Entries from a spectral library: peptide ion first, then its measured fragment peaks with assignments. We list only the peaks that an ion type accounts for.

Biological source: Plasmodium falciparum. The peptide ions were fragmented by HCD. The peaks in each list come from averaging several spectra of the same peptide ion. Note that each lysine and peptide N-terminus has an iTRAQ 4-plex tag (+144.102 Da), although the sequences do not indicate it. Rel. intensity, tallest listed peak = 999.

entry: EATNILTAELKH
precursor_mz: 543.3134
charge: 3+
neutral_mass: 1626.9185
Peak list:
> 110.0712 181 = immonium H
> 145.0977 36 = internal AT-CO
> 145.1088 248 = tag ion
> 155.0815 18 = internal AT-H2O
> 156.0767 168 = y1+
> 173.0920 45 = internal AT
> 197.1284 29 = internal LT-H2O
> 215.1389 28 = internal LT
> 246.1567 36 = a1+
> 271.1823 29 = y3++
> 274.1516 67 = b1+
> 302.1343 25 = internal TAE
> 326.6982 26 = y4-H2O++
> 335.7038 22 = y4++
> 345.1891 50 = b2+
> 371.2219 38 = y5++
> 386.2887 40 = internal LK
> 410.2634 44 = y2-H2O+
> 421.7459 47 = y6++
> 428.2262 94 = b3-H2O+
> 428.2735 208 = y2+
> 446.2367 59 = b3+
> 478.2881 20 = y7++
> 497.3204 38 = internal ELK-H2O
> 515.3312 78 = internal ELK
> 532.2847 55 = a4+
> 537.3101 92 = parent-H2O+++
> 541.3579 144 = y3+
> 560.2795 999 = b4+
> 645.3689 97 = a5+
> 652.3903 46 = y4-H2O+
> 655.3539 30 = b5-H2O+
> 670.4013 134 = y4+
> 673.3635 585 = b5+
> 736.9316 70 = b11++
> 741.4376 155 = y5+
> 786.4484 71 = b6+
> 824.4787 27 = y6-H2O+
> 842.4862 247 = y6+
> 869.4852 28 = b7-H2O+
> 955.5682 33 = y7+
Match probability: 99%

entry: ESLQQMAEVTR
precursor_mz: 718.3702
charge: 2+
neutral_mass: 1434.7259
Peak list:
> 145.1080 341 = tag ion
> 158.0917 102 = y1-NH3+
> 175.1188 191 = y1+
> 246.1565 134 = a1+
> 274.1507 175 = b1+
> 276.1653 81 = y2+
> 361.1838 496 = b2+
> 375.2341 465 = y3+
> 446.2739 476 = a3+
> 456.2545 212 = b3-H2O+
> 474.2683 354 = b3+
> 504.2787 234 = y4+
> 574.3298 170 = a4+
> 575.3138 459 = y5+
> 602.3270 999 = b4+
> 706.3556 638 = y6+
> 709.3589 304 = parent-H2O++
> 709.8596 590 = parent-NH3++
> 730.3848 524 = b5+
> 816.4020 135 = y7-H2O+
> 817.3819 185 = y7-NH3+
> 834.4120 672 = y7+
> 861.4219 175 = b6+
> 945.4462 164 = y8-NH3+
> 962.4686 482 = y8+
> 1061.4982 82 = b8+
> 1162.5781 206 = y10+
Match probability: 99%

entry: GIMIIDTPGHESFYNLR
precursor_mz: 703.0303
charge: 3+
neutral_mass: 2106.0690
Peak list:
> 110.0715 410 = immonium H
> 136.0760 130 = immonium Y
> 145.1085 103 = tag ion
> 155.0819 37 = internal PG
> 158.0926 47 = y1-NH3+
> 167.0931 65 = internal GH-CO
> 174.1347 68 = a1+
> 175.1193 208 = y1+
> 195.0880 87 = internal GH
> 200.1396 47 = internal NL-CO
> 202.1302 213 = b1+
> 217.1371 79 = internal IM-CO
> 228.1349 73 = internal NL
> 229.1191 105 = internal ID
> 245.1325 71 = internal IM
> 249.0987 66 = internal HE-H2O
> 267.1094 106 = internal HE
> 271.1767 43 = y2-NH3+
> 287.2206 187 = a2+
> 288.2036 49 = y2+
> 292.1413 78 = internal PGH
> 315.2157 479 = b2+
> 385.2204 54 = y3-NH3+
> 402.2467 81 = y3+
> 418.2618 244 = a3+
> 421.1841 63 = internal PGHE
> 446.2568 999 = b3+
> 524.2562 54 = y8-H2O++
> 531.3465 181 = a4+
> 533.2605 297 = y8++
> 559.3412 828 = b4+
> 561.7709 78 = y9++
> 565.3107 155 = y4+
> 590.3226 55 = b10++
> 601.2936 83 = y10-H2O++
> 610.2979 323 = y10++
> 654.8415 63 = b11++
> 660.8224 176 = y11++
> 672.4260 184 = b5+
> 697.3622 62 = parent-NH3+++
> 712.3802 165 = y5+
> 787.4530 448 = b6+
> 799.4119 626 = y6+
> 870.4915 67 = b7-H2O+
> 888.5026 86 = b7+
> 910.4446 68 = b15++
> 928.4547 530 = y7+
> 1042.5786 40 = b9+
> 1065.5127 73 = y8+
> 1122.5355 128 = y9+
> 1219.5880 133 = y10+
Match probability: 99%

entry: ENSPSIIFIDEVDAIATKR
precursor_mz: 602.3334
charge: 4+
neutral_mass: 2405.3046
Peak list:
> 145.1079 105 = tag ion
> 175.1187 290 = y1+
> 183.1125 92 = internal SI-H2O
> 201.1230 183 = internal SI
> 217.0815 226 = internal DE-CO
> 229.1179 257 = internal ID
> 233.1644 813 = internal IF-CO
> 245.0763 507 = internal DE
> 261.1592 256 = internal IF
> 274.1513 144 = b1+
> 286.1388 56 = internal VDA
> 326.1338 78 = internal DEV-H2O
> 344.1443 133 = internal DEV
> 358.1598 155 = internal IDE
> 366.7453 61 = y5++
> 376.1862 172 = internal FID
> 388.1943 165 = b2+
> 402.2643 540 = y6++
> 447.2312 146 = a3+
> 447.3150 61 = y2+
> 457.2159 407 = b3-H2O+
> 459.1715 79 = internal DEVD
> 459.7774 191 = y7++
> 475.2263 612 = b3+
> 505.2290 54 = internal FIDE
> 509.3118 264 = y8++
> 548.3632 153 = y3+
> 564.8276 147 = y9-H2O++
> 573.8330 292 = y9++
> 619.4004 478 = y4+
> 631.3495 500 = y10++
> 641.3005 999 = b5-H2O+
> 659.3112 942 = b5+
> 687.8882 278 = y11++
> 732.4843 249 = y5+
> 744.3989 267 = a6+
> 754.3844 515 = b6-H2O+
> 761.4218 186 = y12++
> 772.3950 584 = b6+
> 786.4955 60 = y6-NH3+
> 803.5214 416 = y6+
> 885.4792 254 = b7+
> 901.5223 76 = y7-NH3+
> 918.5479 544 = y7+
> 1017.6155 156 = y8+
> 1146.6564 74 = y9+
> 1261.6846 196 = y10+
Match probability: 99%